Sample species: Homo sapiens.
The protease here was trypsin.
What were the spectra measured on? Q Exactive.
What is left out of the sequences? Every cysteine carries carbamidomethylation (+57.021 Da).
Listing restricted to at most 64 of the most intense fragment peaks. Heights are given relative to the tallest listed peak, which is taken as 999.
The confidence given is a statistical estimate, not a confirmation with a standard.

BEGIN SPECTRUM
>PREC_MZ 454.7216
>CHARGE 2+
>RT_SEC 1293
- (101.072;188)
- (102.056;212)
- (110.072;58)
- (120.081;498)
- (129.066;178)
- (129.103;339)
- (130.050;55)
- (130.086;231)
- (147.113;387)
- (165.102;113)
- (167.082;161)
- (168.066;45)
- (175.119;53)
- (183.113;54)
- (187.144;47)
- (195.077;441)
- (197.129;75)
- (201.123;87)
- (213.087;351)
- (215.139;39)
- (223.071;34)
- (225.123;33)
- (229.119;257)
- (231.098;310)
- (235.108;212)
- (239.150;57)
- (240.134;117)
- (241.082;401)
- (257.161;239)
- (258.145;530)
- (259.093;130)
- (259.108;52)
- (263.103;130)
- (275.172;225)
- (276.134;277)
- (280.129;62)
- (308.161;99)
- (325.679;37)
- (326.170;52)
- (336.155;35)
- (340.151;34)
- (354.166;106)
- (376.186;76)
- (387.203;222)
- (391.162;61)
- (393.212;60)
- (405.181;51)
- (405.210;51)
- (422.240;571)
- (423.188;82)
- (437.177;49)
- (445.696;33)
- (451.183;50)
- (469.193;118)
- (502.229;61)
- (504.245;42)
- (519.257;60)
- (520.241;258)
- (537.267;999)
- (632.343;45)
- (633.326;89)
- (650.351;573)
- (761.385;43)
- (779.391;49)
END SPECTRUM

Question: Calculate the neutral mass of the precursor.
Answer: 907.429 Da [(m/z − 1.00728) × 2].

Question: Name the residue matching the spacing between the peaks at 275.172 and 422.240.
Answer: Peak-to-peak difference 147.068; matches phenylalanine (F), residue mass 147.068.

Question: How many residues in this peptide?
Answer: Peptide length = 7 residues.

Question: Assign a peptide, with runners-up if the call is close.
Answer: EELDFQK
Assignment confidence: confident

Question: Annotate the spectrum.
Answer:
ion	m/z
Imm-Q	101.072
a1	102.056
Imm-F	120.081
y1-H2O	129.103
y1-NH3	130.086
y1	147.113
int(LD-CO)	201.123
int(LD)	229.119
a2	231.098
int(DF-CO)	235.108
b2-H2O	241.082
y2-H2O	257.161
y2-NH3	258.145
b2	259.093
int(DF)	263.103
y2	275.172
int(FQ)	276.134
y5 2+	325.679
b3-H2O	354.166
int(LDF)	376.186
int(DFQ)	391.162
y3-NH3	405.210
y3	422.240
b4-H2O	469.193
int(LDFQ)	504.245
y4-H2O	519.257
y4-NH3	520.241
y4	537.267
y5-H2O	632.343
y5-NH3	633.326
y5	650.351
y6-H2O	761.385
y6	779.391

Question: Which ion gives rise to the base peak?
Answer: The peak at m/z 537.267 is the ion y4, which here means the last 4 residues (DFQK), charge 1+.

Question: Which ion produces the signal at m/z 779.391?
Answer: That's y6 at m/z 779.391, in other words the last 6 residues (ELDFQK), charge 1+.

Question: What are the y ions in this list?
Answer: y1, y2, y3, y4, y5 and y6.

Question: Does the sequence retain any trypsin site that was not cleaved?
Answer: Missed sites: 0.